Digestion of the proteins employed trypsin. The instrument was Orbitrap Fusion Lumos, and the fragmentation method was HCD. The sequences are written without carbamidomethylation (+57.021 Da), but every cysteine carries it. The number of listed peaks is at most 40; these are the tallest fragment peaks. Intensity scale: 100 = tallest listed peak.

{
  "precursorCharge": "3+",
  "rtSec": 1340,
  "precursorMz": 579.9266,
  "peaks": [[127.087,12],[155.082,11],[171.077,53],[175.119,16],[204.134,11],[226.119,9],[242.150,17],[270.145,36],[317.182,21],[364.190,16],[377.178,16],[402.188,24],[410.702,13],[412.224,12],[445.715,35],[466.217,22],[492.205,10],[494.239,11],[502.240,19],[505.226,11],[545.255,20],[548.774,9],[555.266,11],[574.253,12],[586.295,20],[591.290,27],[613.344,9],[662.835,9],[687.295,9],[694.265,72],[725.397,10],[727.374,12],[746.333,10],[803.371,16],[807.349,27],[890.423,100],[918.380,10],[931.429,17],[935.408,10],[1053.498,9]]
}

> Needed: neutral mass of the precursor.
The value is 1736.758 Da, the product of (m/z − 1.00728) and 3.

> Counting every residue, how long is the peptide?
15 amino acid residues.

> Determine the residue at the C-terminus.
R (arginine).

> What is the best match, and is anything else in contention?
PLEHNPDQLDSDSDR
Confidence: very high

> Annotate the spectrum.
175.119 y1 | 377.178 y3 | 402.188 b7(2+) | 466.217 b8(2+) | 492.205 y4 | 494.239 internal LEHN | 574.253 y10(2+) | 591.290 b5 | 694.265 y6 | 803.371 b7 | 807.349 y7 | 918.380 y8-NH3 | 931.429 b8 | 935.408 y8

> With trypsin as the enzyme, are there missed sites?
No missed sites.

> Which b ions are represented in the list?
b5, b7 and b8.

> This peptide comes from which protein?
Thrombospondin-1 (THBS1, P07996), residues 837 to 851.

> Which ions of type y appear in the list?
y1, y3, y4, y6, y7, y8 and y10.